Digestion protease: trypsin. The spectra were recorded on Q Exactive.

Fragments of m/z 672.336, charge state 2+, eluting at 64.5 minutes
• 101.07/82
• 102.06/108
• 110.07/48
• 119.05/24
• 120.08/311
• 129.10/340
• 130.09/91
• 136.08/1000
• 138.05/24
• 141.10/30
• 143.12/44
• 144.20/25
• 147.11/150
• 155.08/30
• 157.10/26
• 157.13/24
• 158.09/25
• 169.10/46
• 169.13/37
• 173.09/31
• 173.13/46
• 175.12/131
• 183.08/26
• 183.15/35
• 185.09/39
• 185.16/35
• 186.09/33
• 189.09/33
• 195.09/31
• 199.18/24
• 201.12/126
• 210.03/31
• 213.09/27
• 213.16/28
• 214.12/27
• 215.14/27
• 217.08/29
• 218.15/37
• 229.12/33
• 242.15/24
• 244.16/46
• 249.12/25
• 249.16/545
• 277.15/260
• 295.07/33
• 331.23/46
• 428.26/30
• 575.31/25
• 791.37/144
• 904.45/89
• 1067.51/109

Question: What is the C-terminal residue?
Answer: Lysine, K.

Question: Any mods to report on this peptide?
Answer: None.

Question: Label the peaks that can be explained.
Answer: 147.11 -> y1 +K; 218.15 -> y2 +A; 331.23 -> y3 +L; 575.31 -> y5 +ED; 791.37 -> y7 +SE; 904.45 -> y8 +L; 1067.51 -> y9 +Y; 277.15 -> b2 +YL; 129.10 -> y1-H2O; 130.09 -> y1-NH3; 201.12 -> y2-NH3; 249.16 -> a2; 189.09 -> internal-SE-CO; 217.08 -> internal-SE; 229.12 -> internal-DL; 102.06 -> Imm-E; 136.08 -> Imm-Y

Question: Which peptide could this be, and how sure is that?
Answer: YLYLSEEDLAK
Estimated confidence: 0.90

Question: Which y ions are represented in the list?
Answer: y1, y2, y3, y5, y7, y8 and y9.

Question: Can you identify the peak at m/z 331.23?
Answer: m/z 331.23, ion y3, the last 3 residues (LAK), charge 1+.

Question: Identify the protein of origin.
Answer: Acetyl-CoA carboxylase (PANT1444_LOCUS14218, A0A7S0HNJ0), residues 1653 to 1663 (not unique: other genes encoding it, 1).

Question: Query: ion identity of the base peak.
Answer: The peak at m/z 136.08 comes from Imm-Y, that is, the immonium ion of tyrosine.